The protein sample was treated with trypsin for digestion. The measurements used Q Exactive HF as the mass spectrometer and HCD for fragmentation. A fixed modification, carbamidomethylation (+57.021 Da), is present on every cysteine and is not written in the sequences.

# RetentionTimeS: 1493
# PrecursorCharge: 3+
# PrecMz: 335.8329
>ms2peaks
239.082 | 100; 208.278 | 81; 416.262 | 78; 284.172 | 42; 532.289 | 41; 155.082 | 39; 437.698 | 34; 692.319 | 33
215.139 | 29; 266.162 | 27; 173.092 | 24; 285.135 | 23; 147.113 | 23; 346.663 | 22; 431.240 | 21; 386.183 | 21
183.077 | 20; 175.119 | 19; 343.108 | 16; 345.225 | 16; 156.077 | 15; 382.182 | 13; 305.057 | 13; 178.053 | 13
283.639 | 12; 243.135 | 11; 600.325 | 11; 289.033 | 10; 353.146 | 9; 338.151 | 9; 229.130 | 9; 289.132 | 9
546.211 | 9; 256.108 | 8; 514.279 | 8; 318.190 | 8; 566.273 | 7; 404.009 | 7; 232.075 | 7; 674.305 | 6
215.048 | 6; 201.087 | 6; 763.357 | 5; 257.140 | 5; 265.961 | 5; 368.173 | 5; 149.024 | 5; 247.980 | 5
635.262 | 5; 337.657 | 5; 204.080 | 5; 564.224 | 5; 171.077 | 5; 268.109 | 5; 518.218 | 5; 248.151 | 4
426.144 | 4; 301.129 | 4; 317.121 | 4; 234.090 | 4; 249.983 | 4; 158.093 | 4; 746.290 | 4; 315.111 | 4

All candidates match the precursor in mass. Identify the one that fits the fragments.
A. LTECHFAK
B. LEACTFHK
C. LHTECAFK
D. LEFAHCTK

B, sequence LEACTFHK. The b and y ion matches total 2 for A, 9 for B, 1 for C and 4 for D.

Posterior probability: 0.99
Assigned peaks: 284.172 [y2] | 532.289 [y4] | 437.698 [y7-H2O^2+] | 692.319 [y5] | 215.139 [a2] | 266.162 [y2-H2O] | 147.113 [y1] | 346.663 [y5^2+] | 431.240 [y3] | 386.183 [int TFH] | 382.182 [y6^2+] | 243.135 [b2] | 338.151 [y5-NH3^2+] | 546.211 [int CTFH] | 514.279 [y4-H2O] | 674.305 [y5-H2O] | 763.357 [y6] | 368.173 [int TFH-H2O] | 337.657 [y5-H2O^2+]